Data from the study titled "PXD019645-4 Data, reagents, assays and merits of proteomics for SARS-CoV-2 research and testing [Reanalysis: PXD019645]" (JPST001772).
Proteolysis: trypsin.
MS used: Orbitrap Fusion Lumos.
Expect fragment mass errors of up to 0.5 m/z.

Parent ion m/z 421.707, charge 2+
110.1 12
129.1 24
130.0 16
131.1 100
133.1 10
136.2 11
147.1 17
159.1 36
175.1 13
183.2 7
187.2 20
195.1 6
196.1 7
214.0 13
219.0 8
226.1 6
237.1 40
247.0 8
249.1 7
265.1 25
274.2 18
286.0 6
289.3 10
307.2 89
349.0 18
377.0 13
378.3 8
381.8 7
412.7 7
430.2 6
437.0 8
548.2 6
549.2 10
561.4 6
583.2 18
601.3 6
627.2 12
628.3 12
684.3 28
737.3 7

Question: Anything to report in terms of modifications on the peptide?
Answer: Yes, the peptide bears carbamidomethylation on C6.

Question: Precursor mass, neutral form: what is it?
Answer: 841.399 Da, which is the difference m/z − 1.00728 multiplied by 2.

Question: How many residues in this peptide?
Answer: 7 amino acid residues.

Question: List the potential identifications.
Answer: SATYIC[Carbamidomethyl]K
Assignment confidence: 0.99
Other candidates: n/a

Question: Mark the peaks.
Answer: 129.1 y(1)-H2O, 131.1 a(2), 136.2 imm(Y), 147.1 y(1), 159.1 b(2), 307.2 y(2), 412.7 prec-H2O^2+, 583.2 y(4), 684.3 y(5), 737.3 y(6)-H2O